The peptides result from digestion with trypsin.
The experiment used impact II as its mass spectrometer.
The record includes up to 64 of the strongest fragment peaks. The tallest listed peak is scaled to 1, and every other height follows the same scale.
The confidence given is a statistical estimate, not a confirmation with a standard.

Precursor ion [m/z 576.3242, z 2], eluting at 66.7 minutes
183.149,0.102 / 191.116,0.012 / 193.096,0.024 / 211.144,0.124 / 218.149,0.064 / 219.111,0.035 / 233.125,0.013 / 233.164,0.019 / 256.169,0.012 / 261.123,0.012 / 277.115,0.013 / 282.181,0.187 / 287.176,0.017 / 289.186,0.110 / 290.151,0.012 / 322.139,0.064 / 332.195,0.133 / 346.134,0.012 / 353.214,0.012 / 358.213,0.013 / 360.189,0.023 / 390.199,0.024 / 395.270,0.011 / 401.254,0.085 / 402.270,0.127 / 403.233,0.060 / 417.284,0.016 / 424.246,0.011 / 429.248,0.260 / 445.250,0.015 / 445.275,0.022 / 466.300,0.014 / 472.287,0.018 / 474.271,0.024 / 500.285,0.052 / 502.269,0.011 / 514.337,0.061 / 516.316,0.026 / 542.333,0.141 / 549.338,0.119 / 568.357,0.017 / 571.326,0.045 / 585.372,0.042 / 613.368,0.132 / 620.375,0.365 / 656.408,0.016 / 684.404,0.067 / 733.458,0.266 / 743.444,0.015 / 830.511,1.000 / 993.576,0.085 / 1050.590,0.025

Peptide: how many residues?
It has 11 residues.

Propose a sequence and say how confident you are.
  TGYPLAFIAAK [firm, 99%]

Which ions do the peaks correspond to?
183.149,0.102 int. PL-CO / 191.116,0.012 int. AF-CO / 193.096,0.024 none / 211.144,0.124 int. PL / 218.149,0.064 y2 / 219.111,0.035 int. AF / 233.125,0.013 none / 233.164,0.019 none / 256.169,0.012 none / 261.123,0.012 int. YP / 277.115,0.013 none / 282.181,0.187 int. PLA / 287.176,0.017 none / 289.186,0.110 y3 / 290.151,0.012 none / 322.139,0.064 b3 / 332.195,0.133 int. LAF / 346.134,0.012 none / 353.214,0.012 none / 358.213,0.013 none / 360.189,0.023 none / 390.199,0.024 none / 395.270,0.011 none / 401.254,0.085 none / 402.270,0.127 y4 / 403.233,0.060 int. AFIA / 417.284,0.016 none / 424.246,0.011 none / 429.248,0.260 int. PLAF / 445.250,0.015 none / 445.275,0.022 none / 466.300,0.014 none / 472.287,0.018 none / 474.271,0.024 none / 500.285,0.052 none / 502.269,0.011 none / 514.337,0.061 none / 516.316,0.026 none / 542.333,0.141 int. PLAFI / 549.338,0.119 y5 / 568.357,0.017 none / 571.326,0.045 none / 585.372,0.042 none / 613.368,0.132 int. PLAFIA / 620.375,0.365 y6 / 656.408,0.016 none / 684.404,0.067 none / 733.458,0.266 y7 / 743.444,0.015 none / 830.511,1.000 y8 / 993.576,0.085 y9 / 1050.590,0.025 y10

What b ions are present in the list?
b3.

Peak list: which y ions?
y2, y3, y4, y5, y6, y7, y8, y9 and y10.

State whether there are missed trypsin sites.
None were missed.

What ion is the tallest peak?
The ion at m/z 830.511 is y8, corresponding to the last 8 residues (PLAFIAAK), charge 1+.